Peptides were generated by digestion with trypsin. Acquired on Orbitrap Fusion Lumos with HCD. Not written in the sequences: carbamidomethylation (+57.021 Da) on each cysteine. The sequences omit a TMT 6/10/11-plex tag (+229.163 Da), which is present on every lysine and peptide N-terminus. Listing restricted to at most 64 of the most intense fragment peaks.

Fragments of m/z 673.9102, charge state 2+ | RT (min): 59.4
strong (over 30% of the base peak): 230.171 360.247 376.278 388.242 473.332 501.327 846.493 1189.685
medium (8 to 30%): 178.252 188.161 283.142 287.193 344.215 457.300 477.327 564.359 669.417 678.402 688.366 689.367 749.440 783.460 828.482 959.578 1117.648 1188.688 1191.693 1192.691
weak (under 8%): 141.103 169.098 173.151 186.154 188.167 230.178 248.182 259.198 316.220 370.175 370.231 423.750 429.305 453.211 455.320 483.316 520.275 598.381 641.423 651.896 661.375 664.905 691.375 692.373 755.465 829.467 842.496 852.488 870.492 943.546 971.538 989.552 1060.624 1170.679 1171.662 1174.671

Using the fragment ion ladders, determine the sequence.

The precursor at m/z 673.9102 with charge 2+ has a neutral mass of 1345.806 Da.

We read the y series from the C-terminus, starting from water plus a proton (19.018):
y1 376.278: +357.260 = K(+229.16)
y2 477.327: +101.049 = T
y3 564.359: +87.032 = S
y4 678.402: +114.043 = N
y5 749.440: +71.038 = A
y6 846.493: +97.053 = P
y7 959.578: +113.085 = L/I
y8 1060.624: +101.046 = T
From the last y ion to the intact peptide (MH+): 286.19 = G with the terminal +229.16

b ions read from the N-terminal end; the starting point is a proton (1.007):
b1 287.193: +286.186 = G with the terminal +229.16
b2 388.242: +101.049 = T
b3 501.327: +113.085 = L/I
b4 598.381: +97.054 = P
b5 669.417: +71.036 = A
b6 783.460: +114.043 = N
b7 870.492: +87.032 = S
b8 971.538: +101.046 = T
Taking water and the last b ion from MH+ leaves 357.26 = K(+229.16)

GTLPANSTK matches; calculated mass 1345.797 Da. Caveat: nothing in these steps tells L from I.

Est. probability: 99%
Peak labels: {"141.103": "int(PA-CO)", "169.098": "int(PA)", "230.171": "cleaved tag", "259.198": "a1", "283.142": "int(PAN)", "287.193": "b1", "360.247": "a2", "370.175": "int(PANS)", "370.231": "b2-H2O", "376.278": "y1", "388.242": "b2", "423.750": "y6++", "473.332": "a3", "477.327": "y2", "483.316": "b3-H2O", "501.327": "b3", "564.359": "y3", "598.381": "b4", "641.423": "a5", "661.375": "y4-NH3", "664.905": "p-H2O++", "669.417": "b5", "678.402": "y4", "749.440": "y5", "755.465": "a6", "783.460": "b6", "828.482": "y6-H2O", "829.467": "y6-NH3", "842.496": "a7", "846.493": "y6", "852.488": "b7-H2O", "870.492": "b7", "943.546": "a8", "959.578": "y7", "971.538": "b8", "1060.624": "y8"}